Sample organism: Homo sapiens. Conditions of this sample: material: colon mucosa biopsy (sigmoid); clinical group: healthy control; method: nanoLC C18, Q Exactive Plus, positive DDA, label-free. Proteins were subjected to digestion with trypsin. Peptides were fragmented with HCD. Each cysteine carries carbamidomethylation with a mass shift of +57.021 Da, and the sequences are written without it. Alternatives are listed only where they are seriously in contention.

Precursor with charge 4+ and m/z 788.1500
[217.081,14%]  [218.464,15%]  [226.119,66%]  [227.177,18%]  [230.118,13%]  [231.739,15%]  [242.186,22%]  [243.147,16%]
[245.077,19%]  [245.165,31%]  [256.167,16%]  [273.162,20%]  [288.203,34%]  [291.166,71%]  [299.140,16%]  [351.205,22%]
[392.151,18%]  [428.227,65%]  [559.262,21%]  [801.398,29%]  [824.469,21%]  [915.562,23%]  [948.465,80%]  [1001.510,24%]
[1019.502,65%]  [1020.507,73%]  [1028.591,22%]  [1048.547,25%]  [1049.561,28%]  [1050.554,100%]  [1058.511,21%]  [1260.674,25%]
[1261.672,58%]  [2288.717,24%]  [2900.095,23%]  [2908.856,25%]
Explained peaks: 291.166 is y3, 428.227 is y4, 559.262 is y5, 801.398 is y7, 948.465 is y8, 1019.502 is y9, 242.186 is b2, 1001.510 is b17^2+, 1020.507 is y9 isotope
Call: IKVDEFVTHNLSFDEINKAFELMHSGK selected as M+1 0.40; else IKVDEFVTHN[Deamidated]LSFDEINKAFELMHSGK 0.30; else IKVDEFVTHNLSFDEIN[Deamidated]KAFELMHSGK 0.20
Protein's organism: Homo sapiens
Observed mass: 3148.571 Da (M+1 peak)